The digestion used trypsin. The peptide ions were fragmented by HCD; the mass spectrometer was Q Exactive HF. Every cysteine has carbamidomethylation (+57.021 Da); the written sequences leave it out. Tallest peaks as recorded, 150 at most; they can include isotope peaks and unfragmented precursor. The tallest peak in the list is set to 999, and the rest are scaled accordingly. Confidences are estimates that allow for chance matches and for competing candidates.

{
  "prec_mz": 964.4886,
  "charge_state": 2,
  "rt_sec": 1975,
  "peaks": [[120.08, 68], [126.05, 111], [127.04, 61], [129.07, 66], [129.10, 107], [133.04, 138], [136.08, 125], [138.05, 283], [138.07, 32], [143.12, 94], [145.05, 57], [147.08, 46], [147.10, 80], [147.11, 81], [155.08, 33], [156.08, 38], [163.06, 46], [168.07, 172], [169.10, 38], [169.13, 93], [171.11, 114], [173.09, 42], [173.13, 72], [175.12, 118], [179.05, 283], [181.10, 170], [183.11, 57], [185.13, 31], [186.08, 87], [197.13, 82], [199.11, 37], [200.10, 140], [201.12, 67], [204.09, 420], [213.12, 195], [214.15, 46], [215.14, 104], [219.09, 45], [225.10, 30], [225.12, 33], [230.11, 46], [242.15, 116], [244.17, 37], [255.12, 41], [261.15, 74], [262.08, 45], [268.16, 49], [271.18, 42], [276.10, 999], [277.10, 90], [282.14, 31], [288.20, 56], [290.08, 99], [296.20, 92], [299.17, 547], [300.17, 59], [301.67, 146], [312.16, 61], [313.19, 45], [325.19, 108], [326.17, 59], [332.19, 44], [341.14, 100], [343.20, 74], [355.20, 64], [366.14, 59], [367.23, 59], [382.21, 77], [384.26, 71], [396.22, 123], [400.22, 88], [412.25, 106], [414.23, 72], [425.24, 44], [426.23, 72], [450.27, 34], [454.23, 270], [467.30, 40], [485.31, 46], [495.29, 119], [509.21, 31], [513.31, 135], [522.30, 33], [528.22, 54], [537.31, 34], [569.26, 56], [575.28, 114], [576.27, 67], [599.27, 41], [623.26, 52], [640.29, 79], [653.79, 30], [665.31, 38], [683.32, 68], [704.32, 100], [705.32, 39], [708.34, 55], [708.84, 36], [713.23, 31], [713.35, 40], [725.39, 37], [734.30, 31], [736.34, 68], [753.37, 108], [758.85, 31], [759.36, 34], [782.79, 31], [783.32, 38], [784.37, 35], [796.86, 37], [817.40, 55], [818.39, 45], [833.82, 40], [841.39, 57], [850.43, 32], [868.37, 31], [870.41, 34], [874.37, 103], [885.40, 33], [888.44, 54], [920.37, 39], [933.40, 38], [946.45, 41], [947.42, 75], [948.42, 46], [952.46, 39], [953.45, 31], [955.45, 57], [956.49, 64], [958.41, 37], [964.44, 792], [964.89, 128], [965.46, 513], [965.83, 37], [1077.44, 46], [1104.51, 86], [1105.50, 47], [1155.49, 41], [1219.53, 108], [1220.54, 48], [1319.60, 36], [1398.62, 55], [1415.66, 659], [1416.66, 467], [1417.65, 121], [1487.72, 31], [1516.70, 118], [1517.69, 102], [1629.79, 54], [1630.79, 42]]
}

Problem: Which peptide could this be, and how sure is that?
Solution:
- VAQLTPVDSEALENEANK - 99%

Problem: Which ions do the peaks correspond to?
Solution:
129.10,y1-H2O
143.12,a2
147.11,y1
171.11,b2
261.15,y2
271.18,a3
282.14,b3-NH3
299.17,b3
300.17,b3 isotope
312.16,int(PVD)
313.19,int(AQL)
325.19,int(QLT-H2O)
332.19,y3
343.20,int(QLT)
384.26,a4
412.25,b4
414.23,int(AQLT)
485.31,a5
495.29,b5-H2O
513.31,b5
528.22,int(PVDSE)
575.28,y5
576.27,y5 isotope
599.27,int(PVDSEA)
704.32,y6
705.32,y6 isotope
708.34,y13 2+
708.84,y13 2+ isotope
817.40,y7
818.39,y7 isotope
888.44,y8
1104.51,y10
1219.53,y11
1220.54,y11 isotope
1398.62,y13-NH3
1415.66,y13
1416.66,y13 isotope
1417.65,y13 2nd isotope
1516.70,y14
1517.69,y14 isotope
1629.79,y15
1630.79,y15 isotope